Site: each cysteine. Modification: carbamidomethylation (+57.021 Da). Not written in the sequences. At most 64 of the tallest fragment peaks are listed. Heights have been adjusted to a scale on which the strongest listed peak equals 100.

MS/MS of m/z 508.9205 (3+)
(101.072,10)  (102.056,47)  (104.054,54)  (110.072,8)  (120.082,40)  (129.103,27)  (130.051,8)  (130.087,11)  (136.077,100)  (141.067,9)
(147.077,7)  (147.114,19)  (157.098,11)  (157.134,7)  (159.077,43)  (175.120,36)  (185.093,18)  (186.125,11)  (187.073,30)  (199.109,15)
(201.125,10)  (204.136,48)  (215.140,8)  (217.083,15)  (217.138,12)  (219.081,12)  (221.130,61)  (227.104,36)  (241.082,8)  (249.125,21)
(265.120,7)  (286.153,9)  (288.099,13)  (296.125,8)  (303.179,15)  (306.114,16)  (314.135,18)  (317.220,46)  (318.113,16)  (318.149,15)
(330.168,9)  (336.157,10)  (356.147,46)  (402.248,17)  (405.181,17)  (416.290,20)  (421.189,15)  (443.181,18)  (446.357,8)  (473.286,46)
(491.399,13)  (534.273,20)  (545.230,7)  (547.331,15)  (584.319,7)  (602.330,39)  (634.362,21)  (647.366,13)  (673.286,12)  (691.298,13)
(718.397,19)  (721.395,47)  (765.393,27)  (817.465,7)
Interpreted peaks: 136.077 imm Y, 104.054 imm M, 102.056 imm E, 473.286 y4, 159.077 a2, 602.330 y5, 175.120 y1, 187.073 b2, 765.393 y6, 402.248 y3, 318.113 b3, 303.179 y2, 101.072 imm Q, 330.168 int. LSE, 286.153 y2-NH3, 584.319 y5-H2O
Top hit: DAMLSELYEAVQR [firm]
Mods: none | Theoretical neutral mass: 1523.7290 Da | Share of listed intensity explained: 37% | Bond coverage: 8 of 12 | Organism: Candida albicans | Residues the ladder does not order: D1-A2, L4-L7

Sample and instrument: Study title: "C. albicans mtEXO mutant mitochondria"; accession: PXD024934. The sample was prepared from Candida albicans. Sample conditions: material: isolated mitochondria; extract: FASP trypsin digest. Enzyme used for proteolysis: trypsin. Precursors were fragmented using HCD; instrument: LTQ Orbitrap Elite.